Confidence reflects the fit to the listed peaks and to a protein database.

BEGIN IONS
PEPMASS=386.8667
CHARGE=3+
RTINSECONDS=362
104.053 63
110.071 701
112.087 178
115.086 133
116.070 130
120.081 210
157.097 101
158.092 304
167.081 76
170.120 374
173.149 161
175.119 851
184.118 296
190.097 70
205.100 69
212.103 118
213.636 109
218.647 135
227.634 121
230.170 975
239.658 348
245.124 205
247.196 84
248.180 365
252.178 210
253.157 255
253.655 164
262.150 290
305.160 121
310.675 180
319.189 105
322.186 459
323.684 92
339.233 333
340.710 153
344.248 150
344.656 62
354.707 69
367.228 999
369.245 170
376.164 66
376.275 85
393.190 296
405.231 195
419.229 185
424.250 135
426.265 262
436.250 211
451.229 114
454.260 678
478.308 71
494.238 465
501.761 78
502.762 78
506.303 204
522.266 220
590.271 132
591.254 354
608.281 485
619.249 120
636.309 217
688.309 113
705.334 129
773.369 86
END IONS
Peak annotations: 175.119 = y1, 262.150 = y2, 393.190 = y3, 494.238 = y4, 608.281 = y5, 705.334 = y6, 367.228 = b1, 184.118 = b1^2, 454.260 = b2, 227.634 = b2^2, 158.092 = y1-NH3, 245.124 = y2-NH3, 376.164 = y3-NH3, 590.271 = y5-H2O, 591.254 = y5-NH3, 688.309 = y6-NH3, 344.656 = y6-NH3^2, 436.250 = b2-H2O, 339.233 = a1, 426.265 = a2, 212.103 = internal-PN, 104.053 = immonium M, 110.071 = immonium H, 112.087 = immonium R-NH3, 230.170 = tag ion
Top candidate: (+229.16)-HSPNTMSR
Certainty: almost certain, 99%
Modified residues: a TMT 6/10/11-plex tag on the N-terminus; Chemical formula: C44[13C]4H80N15[15N]O15S; Calculated mass: 1157.5814 Da; Intensity explained: 58%; Observed mass: 1157.578 Da; Order not fixed by the main ion series: none
Probably co-isolated: (+229.16)-RHNAEFR/3 at m/z 386.88, with 322.186 = y2, 451.229 = y3, 522.266 = y4, 636.309 = y5, 773.369 = y6

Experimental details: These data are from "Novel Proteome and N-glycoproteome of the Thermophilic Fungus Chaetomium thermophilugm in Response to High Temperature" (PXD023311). Taxon: Thermochaetoides thermophila. Conditions of this sample: strain: CGMCC 3.17990; material: mycelium; medium: CCM medium; time: 3 days growth; temperature: 30, 50 and 55 °C mixed in one TMT set; fraction: 5. Digestion was done with trypsin. The spectra come from Q Exactive Plus, and fragmentation was by HCD.